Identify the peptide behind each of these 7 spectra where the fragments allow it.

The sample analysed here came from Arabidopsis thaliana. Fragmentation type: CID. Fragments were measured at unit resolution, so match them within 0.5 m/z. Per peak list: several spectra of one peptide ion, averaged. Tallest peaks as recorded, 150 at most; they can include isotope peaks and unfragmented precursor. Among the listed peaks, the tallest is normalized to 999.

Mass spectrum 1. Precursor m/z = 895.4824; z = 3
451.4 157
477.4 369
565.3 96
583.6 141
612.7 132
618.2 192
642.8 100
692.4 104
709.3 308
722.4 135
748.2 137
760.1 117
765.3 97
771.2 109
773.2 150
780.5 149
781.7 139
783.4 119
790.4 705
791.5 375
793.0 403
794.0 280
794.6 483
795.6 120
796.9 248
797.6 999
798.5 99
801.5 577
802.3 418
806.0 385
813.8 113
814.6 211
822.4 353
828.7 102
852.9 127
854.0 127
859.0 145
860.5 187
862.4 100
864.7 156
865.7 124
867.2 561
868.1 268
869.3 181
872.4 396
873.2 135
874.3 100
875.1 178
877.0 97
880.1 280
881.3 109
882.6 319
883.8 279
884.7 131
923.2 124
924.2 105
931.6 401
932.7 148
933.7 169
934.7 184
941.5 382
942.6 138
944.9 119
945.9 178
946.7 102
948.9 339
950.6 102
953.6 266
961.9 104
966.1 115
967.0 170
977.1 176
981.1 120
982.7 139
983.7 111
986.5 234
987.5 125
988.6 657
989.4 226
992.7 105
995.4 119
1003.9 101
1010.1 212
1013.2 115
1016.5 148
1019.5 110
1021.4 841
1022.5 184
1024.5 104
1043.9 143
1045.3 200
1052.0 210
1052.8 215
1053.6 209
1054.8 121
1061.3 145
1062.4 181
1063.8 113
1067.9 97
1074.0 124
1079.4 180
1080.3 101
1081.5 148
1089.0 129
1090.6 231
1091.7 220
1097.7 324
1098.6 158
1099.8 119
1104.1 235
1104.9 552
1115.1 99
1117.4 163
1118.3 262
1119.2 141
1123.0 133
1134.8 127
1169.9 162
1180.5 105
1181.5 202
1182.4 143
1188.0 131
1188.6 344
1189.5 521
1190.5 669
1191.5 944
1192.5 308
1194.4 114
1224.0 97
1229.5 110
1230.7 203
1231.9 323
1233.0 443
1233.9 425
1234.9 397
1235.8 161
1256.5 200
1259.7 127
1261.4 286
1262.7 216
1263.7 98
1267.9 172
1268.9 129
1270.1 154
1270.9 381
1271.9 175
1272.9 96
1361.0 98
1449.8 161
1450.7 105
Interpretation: [+304.2054]-GDSMVFPQGLLHFQ[+0.9840]LNSGK[+304.2054]
Estimated probability: 98%
Formula: C107[13C]14H190N30[15N]2O34S
Calculated monoisotopic mass: 2683.4253 Da
Protein's organism: Arabidopsis thaliana
Assigned peaks: 451.4 = y1, 477.4 = b2, 709.3 = y4, 760.1 = y11^2, 822.4 = y5, 872.4 = y13^2, 941.5 = b6, 942.6 = b6 13C, 988.6 = b15^2, 1061.3 = y16^2, 1104.9 = y17^2, 1449.8 = b11, 1450.7 = b11 13C

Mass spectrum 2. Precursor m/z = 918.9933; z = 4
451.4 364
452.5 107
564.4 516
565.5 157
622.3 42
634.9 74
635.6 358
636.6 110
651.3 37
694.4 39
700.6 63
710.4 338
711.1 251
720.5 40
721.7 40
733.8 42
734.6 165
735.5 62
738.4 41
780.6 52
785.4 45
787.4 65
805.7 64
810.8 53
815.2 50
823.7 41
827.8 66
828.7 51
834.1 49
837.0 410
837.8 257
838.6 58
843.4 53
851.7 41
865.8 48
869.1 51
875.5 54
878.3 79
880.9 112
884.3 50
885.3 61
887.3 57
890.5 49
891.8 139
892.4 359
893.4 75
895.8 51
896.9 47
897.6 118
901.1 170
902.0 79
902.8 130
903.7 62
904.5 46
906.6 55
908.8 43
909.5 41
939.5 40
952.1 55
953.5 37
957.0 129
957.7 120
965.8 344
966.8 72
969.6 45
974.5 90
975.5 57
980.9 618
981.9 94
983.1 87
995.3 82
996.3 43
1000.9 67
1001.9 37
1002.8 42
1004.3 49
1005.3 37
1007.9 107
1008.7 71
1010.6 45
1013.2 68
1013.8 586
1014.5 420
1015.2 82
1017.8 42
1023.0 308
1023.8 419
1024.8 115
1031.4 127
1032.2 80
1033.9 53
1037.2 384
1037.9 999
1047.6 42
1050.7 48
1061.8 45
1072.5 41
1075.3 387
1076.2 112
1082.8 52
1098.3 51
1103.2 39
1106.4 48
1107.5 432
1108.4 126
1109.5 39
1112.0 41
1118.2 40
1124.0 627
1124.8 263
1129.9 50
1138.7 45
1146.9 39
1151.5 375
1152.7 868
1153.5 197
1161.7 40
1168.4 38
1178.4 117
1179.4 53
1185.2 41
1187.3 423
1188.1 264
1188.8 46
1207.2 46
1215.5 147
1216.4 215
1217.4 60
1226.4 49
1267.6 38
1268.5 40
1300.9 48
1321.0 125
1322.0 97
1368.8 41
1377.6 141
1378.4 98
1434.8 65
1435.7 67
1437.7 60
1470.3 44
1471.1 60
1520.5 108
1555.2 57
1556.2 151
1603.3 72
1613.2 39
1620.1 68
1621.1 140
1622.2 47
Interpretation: [+304.2054]-TSQVTVTFHNPGVQEDPAC[+57.0215]GPLLDAVAIK[+304.2054]
Estimated probability: 99%
Formula: C148[13C]14H262N42[15N]2O50S
Calculated monoisotopic mass: 3671.9443 Da
Assigned peaks: 451.4 = y1, 452.5 = y1 13C, 564.4 = y2, 565.5 = y2 13C, 635.6 = y3, 636.6 = y3 13C, 710.4 = b10^2, 720.5 = b4, 734.6 = y4, 735.5 = y4 13C, 805.7 = y5, 837.0 = b13^2, 901.1 = b14^2, 965.8 = b15^2, 1023.0 = b16^2, 1107.5 = b18^2, 1146.9 = y8, 1178.4 = b19-H2O^2 or b19-NH3^2, 1187.3 = b19^2, 1215.5 = b20^2, 1300.9 = y10, 1321.0 = b22^2, 1377.6 = y23^2 or b23^2

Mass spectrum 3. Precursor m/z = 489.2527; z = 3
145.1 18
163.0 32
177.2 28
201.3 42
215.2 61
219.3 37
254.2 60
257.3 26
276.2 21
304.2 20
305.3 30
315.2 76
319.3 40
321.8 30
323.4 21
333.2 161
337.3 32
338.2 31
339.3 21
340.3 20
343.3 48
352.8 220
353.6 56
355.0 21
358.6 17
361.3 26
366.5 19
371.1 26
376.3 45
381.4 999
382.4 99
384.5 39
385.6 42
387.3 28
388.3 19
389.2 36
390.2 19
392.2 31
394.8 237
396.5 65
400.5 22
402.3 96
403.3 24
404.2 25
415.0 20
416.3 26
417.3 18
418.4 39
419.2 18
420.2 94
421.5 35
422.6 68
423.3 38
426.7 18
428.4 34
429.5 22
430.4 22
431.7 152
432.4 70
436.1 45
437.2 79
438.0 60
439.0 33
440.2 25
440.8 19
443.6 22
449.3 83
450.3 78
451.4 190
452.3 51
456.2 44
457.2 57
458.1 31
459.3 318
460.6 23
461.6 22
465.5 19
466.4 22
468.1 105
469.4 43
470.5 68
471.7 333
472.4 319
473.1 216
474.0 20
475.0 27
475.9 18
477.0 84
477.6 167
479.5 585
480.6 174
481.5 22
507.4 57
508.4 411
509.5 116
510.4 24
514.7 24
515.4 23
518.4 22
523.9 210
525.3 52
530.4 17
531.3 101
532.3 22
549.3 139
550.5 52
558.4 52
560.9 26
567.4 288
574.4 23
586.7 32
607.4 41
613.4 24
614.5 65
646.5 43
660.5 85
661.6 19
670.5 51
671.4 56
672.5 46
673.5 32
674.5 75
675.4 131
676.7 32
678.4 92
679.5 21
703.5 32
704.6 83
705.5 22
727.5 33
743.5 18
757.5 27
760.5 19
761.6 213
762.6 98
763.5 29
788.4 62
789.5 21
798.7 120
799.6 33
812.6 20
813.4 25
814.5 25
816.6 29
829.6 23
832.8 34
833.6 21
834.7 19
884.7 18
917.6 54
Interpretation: [+304.2054]-SGPELEESGTR
Estimated probability: 90%
Formula: C53[13C]7H100N17[15N]O24
Calculated monoisotopic mass: 1464.7363 Da
Protein's organism: Arabidopsis thaliana
Assigned peaks: 276.2 = y2, 333.2 = y3, 392.2 = b1, 394.8 = b5^2, 402.3 = y4-H2O, 403.3 = y4-H2O 13C, 420.2 = y4, 449.3 = b2, 459.3 = b6^2, 523.9 = b7^2, 549.3 = y5, 550.5 = y5 13C, 567.4 = b8^2, 675.4 = b4, 678.4 = y6, 679.5 = y6 13C, 788.4 = b5, 789.5 = b5 13C, 917.6 = b6

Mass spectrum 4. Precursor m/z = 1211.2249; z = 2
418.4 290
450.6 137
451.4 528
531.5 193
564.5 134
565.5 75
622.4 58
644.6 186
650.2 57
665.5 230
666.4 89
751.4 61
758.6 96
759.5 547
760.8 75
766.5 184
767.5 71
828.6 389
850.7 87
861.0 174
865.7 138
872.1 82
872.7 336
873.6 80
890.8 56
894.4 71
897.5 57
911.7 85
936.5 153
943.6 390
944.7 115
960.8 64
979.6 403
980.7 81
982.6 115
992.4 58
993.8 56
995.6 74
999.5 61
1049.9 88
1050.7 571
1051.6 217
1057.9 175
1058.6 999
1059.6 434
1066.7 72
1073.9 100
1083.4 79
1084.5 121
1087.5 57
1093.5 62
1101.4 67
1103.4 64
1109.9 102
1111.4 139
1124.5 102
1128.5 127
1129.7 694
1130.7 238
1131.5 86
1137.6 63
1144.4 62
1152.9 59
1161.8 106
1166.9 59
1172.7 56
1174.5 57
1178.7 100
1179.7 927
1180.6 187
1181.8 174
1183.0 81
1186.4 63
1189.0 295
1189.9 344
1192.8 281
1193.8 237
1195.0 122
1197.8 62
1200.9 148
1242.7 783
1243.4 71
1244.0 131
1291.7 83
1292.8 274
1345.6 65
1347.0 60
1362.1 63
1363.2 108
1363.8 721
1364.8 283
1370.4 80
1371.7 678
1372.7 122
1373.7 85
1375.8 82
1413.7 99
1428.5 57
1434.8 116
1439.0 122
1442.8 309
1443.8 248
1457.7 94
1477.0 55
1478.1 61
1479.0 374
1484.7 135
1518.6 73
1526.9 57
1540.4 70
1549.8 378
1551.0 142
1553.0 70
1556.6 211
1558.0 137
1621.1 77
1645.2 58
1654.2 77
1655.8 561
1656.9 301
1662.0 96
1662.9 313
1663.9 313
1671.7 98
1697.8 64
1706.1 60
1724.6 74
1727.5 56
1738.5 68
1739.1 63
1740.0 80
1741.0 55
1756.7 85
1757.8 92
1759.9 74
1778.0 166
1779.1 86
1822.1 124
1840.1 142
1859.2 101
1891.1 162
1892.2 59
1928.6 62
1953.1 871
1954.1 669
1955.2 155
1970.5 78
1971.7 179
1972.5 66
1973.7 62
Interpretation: [+304.2054]-ILLDIADALEANVTTIK[+304.2054]
Estimated probability: 99%
Formula: C95[13C]14H189N25[15N]2O33
Calculated monoisotopic mass: 2420.4352 Da
Protein's organism: Arabidopsis thaliana
Assigned peaks: 451.4 = y1, 564.5 = y2, 665.5 = y3, 666.4 = y3 13C, 759.5 = b4, 766.5 = y4, 767.5 = y4 13C, 865.7 = y5, 872.7 = b5, 873.6 = b5 13C, 943.6 = b6, 944.7 = b6 13C, 979.6 = y6, 980.7 = y6 13C, 1050.7 = y7, 1051.6 = y7 13C, 1058.6 = b7, 1059.6 = b7 13C, 1129.7 = b8, 1130.7 = b8 13C, 1179.7 = y8, 1180.6 = y8 13C, 1242.7 = b9, 1292.8 = y9, 1363.8 = y10, 1364.8 = y10 13C, 1371.7 = b10, 1372.7 = b10 13C, 1442.8 = b11, 1443.8 = b11 13C, 1479.0 = y11, 1549.8 = y12, 1551.0 = y12 13C, 1655.8 = b13, 1656.9 = b13 13C, 1662.9 = y13, 1663.9 = y13 13C, 1739.1 = b14-H2O, 1740.0 = b14-NH3, 1741.0 = b14-NH3 13C, 1759.9 = y14-H2O, 1778.0 = y14, 1779.1 = y14 13C, 1840.1 = b15-H2O, 1891.1 = y15, 1892.2 = y15 13C, 1953.1 = b16-H2O, 1954.1 = b16-H2O 13C

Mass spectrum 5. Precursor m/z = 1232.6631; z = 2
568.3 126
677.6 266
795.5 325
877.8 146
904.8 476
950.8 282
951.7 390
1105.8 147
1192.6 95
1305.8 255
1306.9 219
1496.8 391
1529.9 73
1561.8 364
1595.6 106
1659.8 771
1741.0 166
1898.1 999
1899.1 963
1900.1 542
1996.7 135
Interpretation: [+304.2054]-DFPMC[+57.0215]GFSNTVVQILK[+304.2054]
Estimated probability: 90%
Formula: C97[13C]14H178N26[15N]2O30S2
Calculated monoisotopic mass: 2463.3115 Da
Protein's organism: Arabidopsis thaliana
Assigned peaks: 677.6 = y3, 795.5 = b4, 904.8 = y5, 1305.8 = y9, 1306.9 = y9 13C, 1659.8 = b12, 1898.1 = y14, 1899.1 = y14 13C

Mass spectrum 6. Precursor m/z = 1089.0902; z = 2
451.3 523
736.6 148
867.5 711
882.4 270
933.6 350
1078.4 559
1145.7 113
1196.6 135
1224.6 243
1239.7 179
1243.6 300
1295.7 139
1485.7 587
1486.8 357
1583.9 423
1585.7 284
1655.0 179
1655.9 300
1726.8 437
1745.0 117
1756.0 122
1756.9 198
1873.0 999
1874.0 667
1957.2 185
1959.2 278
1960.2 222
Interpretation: [+304.2054]-VTC[+57.0215]SDATAIFDVAAK[+304.2054]
Estimated probability: 90%
Formula: C81[13C]14H157N23[15N]2O30S
Calculated monoisotopic mass: 2176.1659 Da
Protein's organism: Arabidopsis thaliana
Assigned peaks: 451.3 = y1, 867.5 = b5, 1239.7 = y9, 1485.7 = b11, 1486.8 = b11 13C, 1655.9 = b13, 1726.8 = b14, 1756.0 = y14-H2O, 1756.9 = y14-NH3

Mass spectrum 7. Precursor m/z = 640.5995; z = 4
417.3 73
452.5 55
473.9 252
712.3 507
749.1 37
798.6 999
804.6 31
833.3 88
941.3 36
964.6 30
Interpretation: [+304.2054]-AATSDTLTAPYNDIAAVEK[+304.2054]
Estimated probability: 60%
Close rivals: another sequence or form (prob. 40%)
Assigned peaks: 473.9 = b7-H2O^2, 712.3 = y10^2, 798.6 = y12^2, 833.3 = b6-H2O, 941.3 = b16^2, 964.6 = b7